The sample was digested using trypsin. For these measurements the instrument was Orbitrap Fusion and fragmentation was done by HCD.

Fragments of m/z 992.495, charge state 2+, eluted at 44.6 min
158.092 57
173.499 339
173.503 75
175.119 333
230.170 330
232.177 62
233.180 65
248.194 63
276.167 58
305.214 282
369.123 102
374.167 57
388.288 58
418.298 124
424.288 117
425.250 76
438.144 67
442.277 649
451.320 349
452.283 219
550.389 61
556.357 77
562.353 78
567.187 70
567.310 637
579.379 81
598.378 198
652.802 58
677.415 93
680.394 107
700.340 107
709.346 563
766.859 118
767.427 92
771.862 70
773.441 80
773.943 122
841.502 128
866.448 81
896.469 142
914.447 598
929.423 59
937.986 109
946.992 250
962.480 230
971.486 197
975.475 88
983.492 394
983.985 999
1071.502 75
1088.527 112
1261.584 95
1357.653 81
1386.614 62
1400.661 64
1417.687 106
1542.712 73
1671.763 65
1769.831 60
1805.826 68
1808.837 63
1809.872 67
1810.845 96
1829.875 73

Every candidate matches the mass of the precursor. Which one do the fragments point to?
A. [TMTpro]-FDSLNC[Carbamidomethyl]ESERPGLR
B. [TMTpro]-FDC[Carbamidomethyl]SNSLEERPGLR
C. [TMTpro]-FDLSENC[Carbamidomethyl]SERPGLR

Chosen: C ([TMTpro]-FDLSENC[Carbamidomethyl]SERPGLR). Matched b and y ions by option: 13 for A, 12 for B and 17 for C.

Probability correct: 99%
Labelled peaks:
175.119	y1
442.277	y4
598.378	y5
1088.527	y9
652.802	y11²⁺
1417.687	y12
709.346	y12²⁺
766.859	y13²⁺
452.283	b1
567.310	b2
680.394	b3
767.427	b4
896.469	b5
1386.614	b9
1542.712	b10
771.862	b10²⁺
1809.872	b13
158.092	y1-NH3
425.250	y4-NH3
1071.502	y9-NH3
1400.661	y12-NH3
700.340	y12-H2O²⁺
424.288	a1
983.492	prec-H2O²⁺
983.985	prec-NH3²⁺
305.214	intact tag